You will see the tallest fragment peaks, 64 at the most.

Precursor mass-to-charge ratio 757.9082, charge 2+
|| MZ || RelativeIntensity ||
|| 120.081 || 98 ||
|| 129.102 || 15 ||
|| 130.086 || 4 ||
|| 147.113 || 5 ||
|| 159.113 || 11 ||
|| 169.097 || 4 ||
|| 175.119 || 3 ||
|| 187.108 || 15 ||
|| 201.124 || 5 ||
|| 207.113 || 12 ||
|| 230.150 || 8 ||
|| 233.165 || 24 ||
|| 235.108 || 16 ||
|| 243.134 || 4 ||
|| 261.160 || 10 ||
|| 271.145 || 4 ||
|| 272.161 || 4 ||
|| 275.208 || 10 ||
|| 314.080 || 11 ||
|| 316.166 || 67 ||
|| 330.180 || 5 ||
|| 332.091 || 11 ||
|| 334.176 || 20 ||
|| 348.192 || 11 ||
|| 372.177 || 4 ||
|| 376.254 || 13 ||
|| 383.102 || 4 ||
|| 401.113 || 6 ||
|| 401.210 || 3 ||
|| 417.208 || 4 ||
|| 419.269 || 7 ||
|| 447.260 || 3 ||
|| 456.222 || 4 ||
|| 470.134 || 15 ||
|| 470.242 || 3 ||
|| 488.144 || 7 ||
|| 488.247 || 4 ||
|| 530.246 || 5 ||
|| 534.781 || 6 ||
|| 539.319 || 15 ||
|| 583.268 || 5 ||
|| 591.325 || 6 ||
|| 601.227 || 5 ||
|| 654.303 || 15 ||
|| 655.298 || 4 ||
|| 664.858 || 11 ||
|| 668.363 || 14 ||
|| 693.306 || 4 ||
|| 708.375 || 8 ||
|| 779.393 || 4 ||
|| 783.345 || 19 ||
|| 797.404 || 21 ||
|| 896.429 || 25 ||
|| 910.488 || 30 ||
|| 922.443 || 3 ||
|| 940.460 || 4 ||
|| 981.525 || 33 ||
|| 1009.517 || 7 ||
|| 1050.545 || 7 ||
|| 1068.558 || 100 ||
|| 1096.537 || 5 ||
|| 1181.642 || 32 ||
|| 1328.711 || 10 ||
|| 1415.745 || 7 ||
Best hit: VSFLSALEEYTKK
Confidence in the match: very strong
Modifications: none
Monoisotopic mass: 1513.8028 Da
Error: -0.6 ppm
Organism: Homo sapiens
Residues the ladder does not order: none
Fragment matches: y1 at 147.113, y2 at 275.208, y3 at 376.254, y4 at 539.319, y5 at 668.363, y6 at 797.404, y7 at 910.488, y8 at 981.525, y9 at 1068.558, y9++ at 534.781, y10 at 1181.642, y10++ at 591.325, y11 at 1328.711, y11++ at 664.858, y12 at 1415.745, y12++ at 708.375, b2 at 187.108, b3 at 334.176, b4 at 447.260, y1-H2O at 129.102, y1-NH3 at 130.086, y6-H2O at 779.393, y9-H2O at 1050.545, b2-H2O at 169.097, b3-H2O at 316.166, a2 at 159.113, LS internal at 201.124, SF-CO internal at 207.113, TK internal at 230.150, FL-CO internal at 233.165, SF internal at 235.108, LE internal at 243.134, FL internal at 261.160, LSA internal at 272.161, SFL-H2O internal at 330.180, SFL internal at 348.192, LEE internal at 372.177, imm. F at 120.081

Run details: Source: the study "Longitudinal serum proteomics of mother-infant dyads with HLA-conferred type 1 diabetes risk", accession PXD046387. Sample species: Homo sapiens. The protease here was trypsin. Mass spectrometer Q Exactive HF, fragmentation HCD.